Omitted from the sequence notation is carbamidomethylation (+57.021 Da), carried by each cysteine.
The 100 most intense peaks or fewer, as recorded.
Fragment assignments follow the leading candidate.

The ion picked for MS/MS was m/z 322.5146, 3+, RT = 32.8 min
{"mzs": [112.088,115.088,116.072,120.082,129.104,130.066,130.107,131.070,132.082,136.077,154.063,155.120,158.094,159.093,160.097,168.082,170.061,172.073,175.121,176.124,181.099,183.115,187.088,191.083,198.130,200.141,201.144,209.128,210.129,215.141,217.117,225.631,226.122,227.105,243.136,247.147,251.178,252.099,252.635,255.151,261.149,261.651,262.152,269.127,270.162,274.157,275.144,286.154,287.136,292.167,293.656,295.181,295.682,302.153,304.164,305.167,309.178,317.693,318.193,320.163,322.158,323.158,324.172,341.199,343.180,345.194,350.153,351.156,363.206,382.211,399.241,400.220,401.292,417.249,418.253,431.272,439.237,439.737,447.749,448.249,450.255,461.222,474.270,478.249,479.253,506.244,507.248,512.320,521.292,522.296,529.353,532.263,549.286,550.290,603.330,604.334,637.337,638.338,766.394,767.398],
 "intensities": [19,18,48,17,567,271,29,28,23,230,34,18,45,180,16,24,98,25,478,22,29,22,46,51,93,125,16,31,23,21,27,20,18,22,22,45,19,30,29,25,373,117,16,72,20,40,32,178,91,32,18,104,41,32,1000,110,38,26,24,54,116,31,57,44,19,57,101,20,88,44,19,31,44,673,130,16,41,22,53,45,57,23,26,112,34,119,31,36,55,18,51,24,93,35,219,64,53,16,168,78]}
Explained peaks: 175.121 is y1+ +R, 304.164 is y2+ +E, 417.249 is y3+ +L, 209.128 is y3++, 603.330 is y4+ +W, 766.394 is y5+ +Y, 447.749 is y6++ +K, 200.141 is b2+ +AK, 363.206 is b3+ +Y, 549.286 is b4+ +W, 275.144 is b4++, 158.094 is y1-NH3+, 286.154 is y2-H2O+, 287.136 is y2-NH3+, 399.241 is y3-H2O+, 400.220 is y3-NH3+, 293.656 is y4-NH3++, 439.237 is y6-NH3++, 183.115 is b2-NH3+, 345.194 is b3-H2O+, 532.263 is b4-NH3+, 521.292 is a4+, 215.141 is internal LE-CO, 243.136 is internal LE, 292.167 is internal KY, 322.158 is internal YW-CO, 350.153 is internal YW, 478.249 is internal KYW, 112.088 is immonium R-NH3, 136.077 is immonium Y, 159.093 is immonium W, 160.097 is immonium W M+1, 176.124 is y1+ M+1, 201.144 is b2+ M+1, 305.167 is y2+ M+1, 323.158 is internal YW-CO M+1, 351.156 is internal YW M+1, 418.253 is y3+ M+1, 439.737 is y6-NH3++ M+1, 448.249 is y6++ M+1, 479.253 is internal KYW M+1, 522.296 is a4+ M+1, 550.290 is b4+ M+1, 604.334 is y4+ M+1, 767.398 is y5+ M+1
Interpretation: AKYWLER
Confidence: 99%
Formula: C46H68N12O11 | Calculated mass: 964.5131 Da | Precursor error: +9.2 ppm | Bonds covered: 6 of 6 | Protein's organism: Homo sapiens | Order not shown by the fragments: none

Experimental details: Sample organism: Homo sapiens. Digestion enzyme: trypsin. Peptides were fragmented with HCD.